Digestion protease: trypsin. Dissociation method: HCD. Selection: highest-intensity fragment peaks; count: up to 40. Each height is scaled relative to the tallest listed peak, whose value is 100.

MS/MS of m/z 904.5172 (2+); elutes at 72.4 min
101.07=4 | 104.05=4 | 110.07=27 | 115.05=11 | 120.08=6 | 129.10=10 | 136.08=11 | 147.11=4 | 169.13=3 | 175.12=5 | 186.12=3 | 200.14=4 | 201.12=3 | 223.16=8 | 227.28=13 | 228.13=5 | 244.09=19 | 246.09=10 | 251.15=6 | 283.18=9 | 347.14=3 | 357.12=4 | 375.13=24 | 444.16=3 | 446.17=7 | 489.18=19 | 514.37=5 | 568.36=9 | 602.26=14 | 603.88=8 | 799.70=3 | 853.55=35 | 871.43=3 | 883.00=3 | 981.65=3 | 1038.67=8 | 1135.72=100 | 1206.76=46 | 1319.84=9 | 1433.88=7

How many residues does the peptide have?
Number of residues: 16.

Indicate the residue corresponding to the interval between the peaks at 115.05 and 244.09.
The separation is 129.04, consistent with glutamate (E) at residue mass 129.04.

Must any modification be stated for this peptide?
Yes, as follows: carbamylation on the N-terminus.

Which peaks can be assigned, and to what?
104.05	immonium M
115.05	b1
175.12	y1
186.12	int GK
200.14	int NI-CO
228.13	int NI
244.09	b2
246.09	int MN
283.18	int PGK
347.14	a3
357.12	b3-H2O
375.13	b3
489.18	b4
514.37	y4
568.36	y10^2
602.26	b5
603.88	y11^2
853.55	y7
981.65	y8
1038.67	y9
1135.72	y10
1206.76	y11
1319.84	y12
1433.88	y13

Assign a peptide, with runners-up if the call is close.
[Carbamyl]-AEMNIAPGKPLELLLR
Estimated confidence: fairly confident, 85%

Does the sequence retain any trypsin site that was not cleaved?
Count: 0.

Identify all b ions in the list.
b1, b2, b3, b4 and b5.